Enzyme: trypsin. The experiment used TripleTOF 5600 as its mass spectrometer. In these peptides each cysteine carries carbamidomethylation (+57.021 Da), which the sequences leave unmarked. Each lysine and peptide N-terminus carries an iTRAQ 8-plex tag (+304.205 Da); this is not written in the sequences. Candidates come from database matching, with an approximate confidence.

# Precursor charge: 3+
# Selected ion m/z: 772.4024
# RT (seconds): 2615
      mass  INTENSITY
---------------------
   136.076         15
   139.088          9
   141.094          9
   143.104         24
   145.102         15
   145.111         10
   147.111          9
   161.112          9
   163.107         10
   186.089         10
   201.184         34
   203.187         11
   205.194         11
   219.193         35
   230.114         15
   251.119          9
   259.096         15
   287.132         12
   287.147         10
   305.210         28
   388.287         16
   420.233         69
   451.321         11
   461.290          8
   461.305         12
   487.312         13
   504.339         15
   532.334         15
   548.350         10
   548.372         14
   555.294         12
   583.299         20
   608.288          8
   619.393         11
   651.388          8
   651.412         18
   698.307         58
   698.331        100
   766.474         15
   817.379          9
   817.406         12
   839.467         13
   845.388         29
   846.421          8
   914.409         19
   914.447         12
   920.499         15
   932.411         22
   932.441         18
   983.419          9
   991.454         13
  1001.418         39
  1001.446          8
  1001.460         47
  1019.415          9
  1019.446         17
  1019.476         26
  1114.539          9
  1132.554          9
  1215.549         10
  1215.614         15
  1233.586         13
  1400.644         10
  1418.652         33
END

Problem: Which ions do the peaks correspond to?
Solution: 548.37 is y2 +KP | 766.47 is y4 +FA | 420.23 is b1 +D | 583.30 is b2 +Y | 698.33 is b3 +D | 845.39 is b4 +F | 932.44 is b5 +S | 1019.48 is b6 +S | 1132.55 is b7 +L | 1233.59 is b8 +T | 1418.65 is b10 +QG | 914.41 is b5-18 | 1001.45 is b6-18 | 1114.54 is b7-18 | 1400.64 is b10-18 | 817.41 is a4 | 287.13 is int TQG | 651.41 is int FAK | 136.08 is immonium Y | 305.21 is intact tag

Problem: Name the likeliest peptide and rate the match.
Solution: DYDFSSLTQGMFAKP
Estimated confidence: 99%

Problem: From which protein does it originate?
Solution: Arf-GAP domain-containing protein (Ahy_B08g092826, A0A444Y4L8), residues 475 to 489 (shared; other genes: 1).

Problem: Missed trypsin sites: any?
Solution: Count: 0.